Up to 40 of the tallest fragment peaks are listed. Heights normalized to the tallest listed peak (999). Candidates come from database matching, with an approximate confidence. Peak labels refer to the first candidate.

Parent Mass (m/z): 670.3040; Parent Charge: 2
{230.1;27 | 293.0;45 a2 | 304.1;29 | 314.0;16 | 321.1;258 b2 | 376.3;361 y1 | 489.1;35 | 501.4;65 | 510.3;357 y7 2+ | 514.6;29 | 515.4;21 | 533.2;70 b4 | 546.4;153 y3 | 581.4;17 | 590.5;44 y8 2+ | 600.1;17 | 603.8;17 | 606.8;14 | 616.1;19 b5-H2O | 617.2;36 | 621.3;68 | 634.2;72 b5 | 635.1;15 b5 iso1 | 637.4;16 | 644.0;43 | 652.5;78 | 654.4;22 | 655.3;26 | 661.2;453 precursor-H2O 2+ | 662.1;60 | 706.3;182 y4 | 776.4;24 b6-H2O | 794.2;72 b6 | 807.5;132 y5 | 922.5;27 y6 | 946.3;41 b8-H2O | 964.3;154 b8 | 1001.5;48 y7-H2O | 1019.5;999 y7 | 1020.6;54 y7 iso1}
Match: C[+57.0215]C[+57.0215]PDTC[+57.0215]GIK[+229.1629] [near certain]
PTMs: carbamidomethylation on C1, carbamidomethylation on C2, carbamidomethylation on C6 and a TMT 6/10/11-plex tag on K9
Molecular formula: C50[13C]4H91N14[15N]O18S3
Mass error: +0.1 ppm
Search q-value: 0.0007
Source protein: Antileukoproteinase (SLPI, P03973)
Protein's organism: Homo sapiens

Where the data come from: The study covers Homo sapiens and Mus musculus. Sample conditions: material: sorted blood reticulocytes; method: TMT multiplexed, SPS-MS3 with FAIMS; fraction: BPRP fraction 06. Proteins were subjected to digestion with trypsin. The data were collected using CID fragmentation. Expect fragment mass errors of up to 0.5 m/z.